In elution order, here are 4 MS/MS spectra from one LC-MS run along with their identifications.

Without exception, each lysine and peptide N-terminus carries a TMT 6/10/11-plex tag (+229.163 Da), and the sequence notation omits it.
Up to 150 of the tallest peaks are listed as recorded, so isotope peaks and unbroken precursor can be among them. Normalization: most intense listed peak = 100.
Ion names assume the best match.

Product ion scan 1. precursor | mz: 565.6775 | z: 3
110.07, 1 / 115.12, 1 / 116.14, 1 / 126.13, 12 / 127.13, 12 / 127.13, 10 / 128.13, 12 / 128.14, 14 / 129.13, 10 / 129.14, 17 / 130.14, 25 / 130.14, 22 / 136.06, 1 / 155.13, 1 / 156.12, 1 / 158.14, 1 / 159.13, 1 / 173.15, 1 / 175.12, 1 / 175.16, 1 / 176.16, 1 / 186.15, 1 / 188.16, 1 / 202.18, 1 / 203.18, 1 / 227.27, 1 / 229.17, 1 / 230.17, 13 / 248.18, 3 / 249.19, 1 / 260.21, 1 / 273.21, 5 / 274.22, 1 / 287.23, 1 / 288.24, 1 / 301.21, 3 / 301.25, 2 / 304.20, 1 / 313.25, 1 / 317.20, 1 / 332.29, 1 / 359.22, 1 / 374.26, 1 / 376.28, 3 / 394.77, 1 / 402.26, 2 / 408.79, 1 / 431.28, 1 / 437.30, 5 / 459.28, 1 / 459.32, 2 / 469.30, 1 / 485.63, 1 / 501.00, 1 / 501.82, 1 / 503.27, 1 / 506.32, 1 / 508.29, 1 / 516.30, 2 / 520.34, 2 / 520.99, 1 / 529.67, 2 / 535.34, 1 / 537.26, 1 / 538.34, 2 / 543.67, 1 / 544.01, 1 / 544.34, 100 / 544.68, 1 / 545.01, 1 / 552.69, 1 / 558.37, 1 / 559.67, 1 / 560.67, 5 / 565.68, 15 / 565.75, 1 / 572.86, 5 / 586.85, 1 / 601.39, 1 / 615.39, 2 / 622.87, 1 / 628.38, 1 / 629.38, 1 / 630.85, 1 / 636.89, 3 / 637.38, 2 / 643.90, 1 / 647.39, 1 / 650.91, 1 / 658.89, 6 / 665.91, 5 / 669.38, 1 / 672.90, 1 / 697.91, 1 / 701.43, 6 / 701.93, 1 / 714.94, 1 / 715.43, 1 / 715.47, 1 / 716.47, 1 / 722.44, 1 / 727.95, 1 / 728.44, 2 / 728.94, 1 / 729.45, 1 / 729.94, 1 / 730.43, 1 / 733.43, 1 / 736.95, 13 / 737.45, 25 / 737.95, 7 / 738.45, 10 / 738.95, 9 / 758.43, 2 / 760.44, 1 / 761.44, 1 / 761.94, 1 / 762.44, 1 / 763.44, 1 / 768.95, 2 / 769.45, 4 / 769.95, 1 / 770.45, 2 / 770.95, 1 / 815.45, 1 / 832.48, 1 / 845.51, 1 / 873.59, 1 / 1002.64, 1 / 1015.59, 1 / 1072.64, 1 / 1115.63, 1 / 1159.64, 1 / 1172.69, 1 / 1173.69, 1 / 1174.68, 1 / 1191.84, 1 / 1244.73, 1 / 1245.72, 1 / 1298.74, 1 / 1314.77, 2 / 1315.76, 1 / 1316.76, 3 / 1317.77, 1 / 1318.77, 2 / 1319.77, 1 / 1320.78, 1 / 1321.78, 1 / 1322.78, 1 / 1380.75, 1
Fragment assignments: tag reporter (126.13); tag reporter (127.13); tag reporter (127.13); tag reporter (128.13); tag reporter (128.14); tag reporter (129.13); tag reporter (129.14); tag reporter (130.14); tag reporter (130.14); tag ion (230.17); a(1) (273.21); b(1) (301.21); a(2) (374.26); y(1) (376.28); b(2) (402.26); a(3) (431.28); y(4)-CH4SO++ (437.30); b(3) (459.28); y(2)-CH4SO (459.32); y(4)++ (469.30); b(4) (516.30); prec-CH4SO+++ (544.34); prec-CH4SO+++ isotope (544.68); prec-CH4SO+++ 2nd isotope (545.01); prec-H2O+++ (559.67); prec+++ (565.68); b(8)++ (586.85); a(5) (601.39); y(8)-CH4SO++ (615.39); b(5) (629.38); y(8)++ (647.39); y(9)-CH4SO++ (665.91); y(9)++ (697.91); a(6) (730.43); b(6) (758.43); b(7) (815.45); y(4)-CH4SO (873.59); y(5)-CH4SO (1002.64)
Suggested sequence: ATGGLEGKM[+15.9949]K (prob. 90%)
Formula: C65[13C]12H134N15[15N]3O21S; Calculated mass: 1694.0005 Da; Protein match: Neuroblast differentiation-associated protein AHNAK (AHNAK, Q09666); Observed mass: 1694.011 Da; Termini: one end was not made by the enzyme; Order not fixed by the main ion series: none

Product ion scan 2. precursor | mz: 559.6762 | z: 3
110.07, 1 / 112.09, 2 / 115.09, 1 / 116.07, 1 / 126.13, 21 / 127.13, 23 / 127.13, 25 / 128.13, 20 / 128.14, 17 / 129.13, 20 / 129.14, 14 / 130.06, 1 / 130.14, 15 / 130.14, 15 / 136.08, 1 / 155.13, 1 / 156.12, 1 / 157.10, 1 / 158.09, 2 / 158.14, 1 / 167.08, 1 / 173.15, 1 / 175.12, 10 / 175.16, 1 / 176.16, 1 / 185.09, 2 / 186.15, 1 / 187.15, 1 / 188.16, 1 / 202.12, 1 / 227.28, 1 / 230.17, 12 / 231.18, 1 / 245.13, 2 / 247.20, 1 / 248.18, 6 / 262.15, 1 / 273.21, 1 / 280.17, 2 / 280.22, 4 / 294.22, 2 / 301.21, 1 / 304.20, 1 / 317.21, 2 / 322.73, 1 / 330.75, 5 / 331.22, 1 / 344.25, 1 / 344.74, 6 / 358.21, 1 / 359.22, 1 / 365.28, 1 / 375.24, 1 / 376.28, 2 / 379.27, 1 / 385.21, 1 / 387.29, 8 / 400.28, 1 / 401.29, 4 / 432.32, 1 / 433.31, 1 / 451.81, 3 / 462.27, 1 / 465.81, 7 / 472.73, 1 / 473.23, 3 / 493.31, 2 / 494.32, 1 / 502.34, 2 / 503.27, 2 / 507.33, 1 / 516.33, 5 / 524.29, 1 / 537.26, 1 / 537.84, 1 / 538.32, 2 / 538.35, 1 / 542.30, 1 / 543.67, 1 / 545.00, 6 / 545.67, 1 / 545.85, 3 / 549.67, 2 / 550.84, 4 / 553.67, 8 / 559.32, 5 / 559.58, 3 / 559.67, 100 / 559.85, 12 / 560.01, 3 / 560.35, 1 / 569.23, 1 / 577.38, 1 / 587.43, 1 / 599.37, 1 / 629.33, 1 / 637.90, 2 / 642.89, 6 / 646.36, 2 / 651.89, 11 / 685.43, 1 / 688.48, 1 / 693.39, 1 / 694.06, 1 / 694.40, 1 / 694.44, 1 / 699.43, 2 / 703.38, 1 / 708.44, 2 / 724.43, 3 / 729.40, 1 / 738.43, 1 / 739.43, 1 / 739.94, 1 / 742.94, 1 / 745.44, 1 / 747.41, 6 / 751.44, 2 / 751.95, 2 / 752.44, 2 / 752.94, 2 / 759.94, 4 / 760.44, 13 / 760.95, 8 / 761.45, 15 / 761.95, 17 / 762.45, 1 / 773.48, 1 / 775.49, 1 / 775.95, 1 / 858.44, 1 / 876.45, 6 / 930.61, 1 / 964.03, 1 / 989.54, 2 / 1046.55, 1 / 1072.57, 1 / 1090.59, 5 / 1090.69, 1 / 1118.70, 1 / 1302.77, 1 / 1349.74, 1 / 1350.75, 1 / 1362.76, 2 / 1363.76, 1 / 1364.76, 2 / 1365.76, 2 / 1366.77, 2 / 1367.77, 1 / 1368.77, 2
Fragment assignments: Imm-R-NH3 (112.09); tag reporter (126.13); tag reporter (127.13); tag reporter (127.13); tag reporter (128.13); tag reporter (128.14); tag reporter (129.13); tag reporter (129.14); tag reporter (130.14); tag reporter (130.14); y(1)-NH3 (158.09); y(1) (175.12); tag ion (230.17); tag ion isotope (231.18); y(2)-NH3 (245.13); y(2) (262.15); y(5)++ (280.17); b(1)++ (294.22); b(2)++ (344.74); y(3)-NH3 (358.21); y(3) (375.24); int. SPSL (385.21); b(3)++ (401.29); y(4) (462.27); b(4)++ (465.81); b(5)-H2O++ (507.33); b(5)++ (516.33); y(5)-NH3 (542.30); b(6)-H2O++ (550.84); prec-H2O+++ (553.67); prec+++ (559.67); prec+++ isotope (560.01); prec+++ 2nd isotope (560.35); b(1) (587.43); b(7)-H2O++ (599.37); y(6)-NH3 (629.33); b(8)-H2O++ (642.89); y(6) (646.36); b(8)++ (651.89); b(2) (688.48); b(9)-H2O++ (699.43); b(9)++ (708.44); y(7)-H2O (729.40); b(10)-H2O++ (742.94); y(7) (747.41); b(10)++ (751.95); b(10)++ isotope (752.44); b(10)++ 2nd isotope (752.94); y(8)-H2O (858.44); y(8) (876.45); b(4) (930.61); y(9) (989.54); y(10)-H2O (1072.57); y(10) (1090.59); a(6) (1090.69); b(6) (1118.70); b(8) (1302.77)
Suggested sequence: KTIETSPSLSR (prob. 99%)
Formula: C67[13C]8H131N17[15N]2O23; Calculated mass: 1675.9874 Da; Protein match: Fanconi anemia group I protein (FANCI, Q9NVI1); Observed mass: 1676.007 Da; Termini: one end was not made by the enzyme; Order not fixed by the main ion series: none

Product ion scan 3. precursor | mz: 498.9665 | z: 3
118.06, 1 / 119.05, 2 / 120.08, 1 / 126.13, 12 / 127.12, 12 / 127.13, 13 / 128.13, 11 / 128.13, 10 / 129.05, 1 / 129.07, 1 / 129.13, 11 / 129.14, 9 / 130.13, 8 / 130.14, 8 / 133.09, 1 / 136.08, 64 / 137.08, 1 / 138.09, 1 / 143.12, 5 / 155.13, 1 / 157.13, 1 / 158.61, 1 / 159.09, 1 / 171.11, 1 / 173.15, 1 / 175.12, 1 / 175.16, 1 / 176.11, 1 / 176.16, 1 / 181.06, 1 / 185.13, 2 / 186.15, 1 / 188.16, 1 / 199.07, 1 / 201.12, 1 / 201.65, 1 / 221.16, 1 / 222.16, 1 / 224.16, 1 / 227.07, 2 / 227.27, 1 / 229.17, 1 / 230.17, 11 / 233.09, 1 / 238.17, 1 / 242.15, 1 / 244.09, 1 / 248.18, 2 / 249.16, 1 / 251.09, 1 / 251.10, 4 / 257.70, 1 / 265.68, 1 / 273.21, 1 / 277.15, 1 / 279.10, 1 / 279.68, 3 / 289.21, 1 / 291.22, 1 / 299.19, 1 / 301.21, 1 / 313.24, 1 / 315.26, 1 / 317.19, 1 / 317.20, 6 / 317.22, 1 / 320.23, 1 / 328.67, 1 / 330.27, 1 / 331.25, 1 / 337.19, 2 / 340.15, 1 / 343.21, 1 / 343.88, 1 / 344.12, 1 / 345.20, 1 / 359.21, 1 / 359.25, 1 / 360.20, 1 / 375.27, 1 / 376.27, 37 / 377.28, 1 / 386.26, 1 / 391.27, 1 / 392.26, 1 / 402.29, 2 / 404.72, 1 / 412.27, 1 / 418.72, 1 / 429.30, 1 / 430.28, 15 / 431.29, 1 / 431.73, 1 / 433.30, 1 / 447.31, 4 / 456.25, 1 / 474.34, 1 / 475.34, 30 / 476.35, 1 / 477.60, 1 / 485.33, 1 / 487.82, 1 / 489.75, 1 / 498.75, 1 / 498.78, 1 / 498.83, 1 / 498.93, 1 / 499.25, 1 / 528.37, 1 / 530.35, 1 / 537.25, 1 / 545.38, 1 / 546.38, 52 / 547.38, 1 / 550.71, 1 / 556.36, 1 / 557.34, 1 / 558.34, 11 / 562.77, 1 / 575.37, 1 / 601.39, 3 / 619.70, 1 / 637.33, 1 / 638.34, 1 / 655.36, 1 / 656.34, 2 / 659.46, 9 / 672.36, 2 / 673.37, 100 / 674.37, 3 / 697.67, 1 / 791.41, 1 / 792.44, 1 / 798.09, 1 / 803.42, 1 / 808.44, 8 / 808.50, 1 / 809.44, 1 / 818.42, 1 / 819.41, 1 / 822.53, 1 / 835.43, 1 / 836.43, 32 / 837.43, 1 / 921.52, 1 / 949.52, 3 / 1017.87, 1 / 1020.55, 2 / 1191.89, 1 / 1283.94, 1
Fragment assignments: tag reporter (126.13); tag reporter (127.12); tag reporter (127.13); tag reporter (128.13); tag reporter (128.13); tag reporter (129.13); tag reporter (129.14); tag reporter (130.13); tag reporter (130.14); Imm-Y (136.08); Imm-Y isotope (137.08); int. AV-CO (143.12); int. IA-CO (157.13); int. AV (171.11); int. IA (185.13); tag ion (230.17); y(2)++ (238.17); int. LQ (242.15); int. QD (244.09); int. YI-CO (249.16); int. DY-CO (251.10); int. YI (277.15); int. DY (279.10); a(1) (289.21); b(1) (317.20); y(1)-NH3 (359.25); y(1) (376.27); y(1) isotope (377.28); a(2) (402.29); b(2)-H2O (412.27); b(2) (430.28); b(2) isotope (431.29); y(2) (475.34); y(2) isotope (476.35); y(3)-H2O (528.37); a(3) (530.35); y(3) (546.38); y(3) isotope (547.38); b(3) (558.34); b(4)-H2O (655.36); b(4)-NH3 (656.34); y(4) (659.46); b(4) (673.37); b(4) isotope (674.37); a(5) (808.44); a(5) isotope (809.44); b(5)-H2O (818.42); b(5)-NH3 (819.41); y(5) (822.53); b(5) (836.43); b(5) isotope (837.43); a(6) (921.52); b(6) (949.52); b(7) (1020.55)
Suggested sequence: SLQDYIAVK (prob. 99%)
Formula: C63[13C]8H117N13[15N]2O19; Calculated mass: 1493.8859 Da; Protein match: Small ribosomal subunit protein uS7 (RPS5, P46782); Observed mass: 1493.878 Da; Termini: one end was not made by the enzyme; Order not fixed by the main ion series: none

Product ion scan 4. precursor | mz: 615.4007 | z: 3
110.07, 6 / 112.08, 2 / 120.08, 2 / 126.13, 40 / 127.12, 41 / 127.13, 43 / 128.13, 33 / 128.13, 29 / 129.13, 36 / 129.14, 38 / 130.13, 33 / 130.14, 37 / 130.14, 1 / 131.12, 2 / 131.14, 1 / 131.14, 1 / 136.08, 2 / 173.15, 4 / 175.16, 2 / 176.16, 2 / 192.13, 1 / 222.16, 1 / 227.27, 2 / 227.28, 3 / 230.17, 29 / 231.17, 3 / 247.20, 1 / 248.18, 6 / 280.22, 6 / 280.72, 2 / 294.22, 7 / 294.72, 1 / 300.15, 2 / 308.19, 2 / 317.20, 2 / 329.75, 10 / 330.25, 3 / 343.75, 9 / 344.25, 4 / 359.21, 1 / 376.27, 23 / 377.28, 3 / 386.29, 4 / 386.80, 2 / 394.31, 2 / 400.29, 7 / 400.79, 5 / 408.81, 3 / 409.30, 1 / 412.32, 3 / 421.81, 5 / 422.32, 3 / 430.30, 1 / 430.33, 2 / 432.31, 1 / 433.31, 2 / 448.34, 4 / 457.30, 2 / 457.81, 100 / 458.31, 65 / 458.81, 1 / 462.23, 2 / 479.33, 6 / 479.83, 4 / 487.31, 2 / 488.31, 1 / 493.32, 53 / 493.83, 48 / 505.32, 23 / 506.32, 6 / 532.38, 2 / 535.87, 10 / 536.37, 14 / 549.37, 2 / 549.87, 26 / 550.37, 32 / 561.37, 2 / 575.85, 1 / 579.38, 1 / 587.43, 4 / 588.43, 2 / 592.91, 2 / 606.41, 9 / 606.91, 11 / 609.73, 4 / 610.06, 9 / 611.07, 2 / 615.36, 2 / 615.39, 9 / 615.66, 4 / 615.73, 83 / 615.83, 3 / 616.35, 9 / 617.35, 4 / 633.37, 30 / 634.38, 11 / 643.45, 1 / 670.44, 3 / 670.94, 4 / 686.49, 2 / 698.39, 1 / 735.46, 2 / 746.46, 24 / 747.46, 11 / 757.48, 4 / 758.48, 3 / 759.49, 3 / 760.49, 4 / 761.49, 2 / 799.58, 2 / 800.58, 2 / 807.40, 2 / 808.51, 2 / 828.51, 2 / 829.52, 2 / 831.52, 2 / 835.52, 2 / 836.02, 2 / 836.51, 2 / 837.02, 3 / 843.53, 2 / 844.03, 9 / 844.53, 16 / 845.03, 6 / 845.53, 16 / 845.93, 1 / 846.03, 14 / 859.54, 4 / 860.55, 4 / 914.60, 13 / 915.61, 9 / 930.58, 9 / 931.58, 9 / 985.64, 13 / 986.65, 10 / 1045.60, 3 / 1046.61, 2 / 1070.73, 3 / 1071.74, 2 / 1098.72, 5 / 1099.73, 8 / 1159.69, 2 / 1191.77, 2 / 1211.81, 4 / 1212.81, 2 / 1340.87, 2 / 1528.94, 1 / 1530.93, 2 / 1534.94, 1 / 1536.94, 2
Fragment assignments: tag reporter (126.13); tag reporter (127.12); tag reporter (127.13); tag reporter (128.13); tag reporter (128.13); tag reporter (129.13); tag reporter (129.14); tag reporter (130.13); tag reporter (130.14); tag reporter (130.14); tag reporter (131.14); tag reporter (131.14); tag ion (230.17); tag ion isotope (231.17); b(1)++ (294.22); b(1)++ isotope (294.72); int. LDA (300.15); y(3)-H2O++ (308.19); b(2)++ (343.75); b(2)++ isotope (344.25); y(1) (376.27); y(1) isotope (377.28); b(3)++ (400.29); b(3)++ isotope (400.79); b(4)++ (457.81); b(4)++ isotope (458.31); b(4)++ 2nd isotope (458.81); y(2)-H2O (487.31); y(2)-H2O isotope (488.31); b(5)++ (493.32); b(5)++ isotope (493.83); y(2) (505.32); y(2) isotope (506.32); b(6)++ (549.87); b(6)++ isotope (550.37); b(1) (587.43); b(1) isotope (588.43); b(7)++ (606.41); b(7)++ isotope (606.91); prec-NH3+++ (609.73); y(3)-H2O (615.36); prec+++ (615.39); y(3) (633.37); y(3) isotope (634.38); b(8)++ (670.44); b(8)++ isotope (670.94); b(2) (686.49); y(4) (746.46); y(4) isotope (747.46); b(3) (799.58); b(3) isotope (800.58); y(5) (859.54); y(5) isotope (860.55); b(4) (914.60); b(4) isotope (915.61); y(6) (930.58); y(6) isotope (931.58); b(5) (985.64); b(5) isotope (986.65); y(7) (1045.60); y(7) isotope (1046.61); a(6) (1070.73); a(6) isotope (1071.74); b(6) (1098.72); b(7) (1211.81); b(7) isotope (1212.81)
Suggested sequence: KVLDAIIQEK (prob. 99%)
Formula: C76[13C]12H153N16[15N]3O22; Calculated mass: 1843.1751 Da; Protein match: Structural maintenance of chromosomes protein 4 (SMC4, Q9NTJ3); Observed mass: 1843.180 Da; Termini: one end was not made by the enzyme; Order not fixed by the main ion series: none

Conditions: Sample source (organism): Homo sapiens. Experimental condition: strain: SK-MEL-28; material: melanoma cells. Cleavage enzyme: trypsin. MS2 spectra: HCD, acquired on Orbitrap Exploris 480.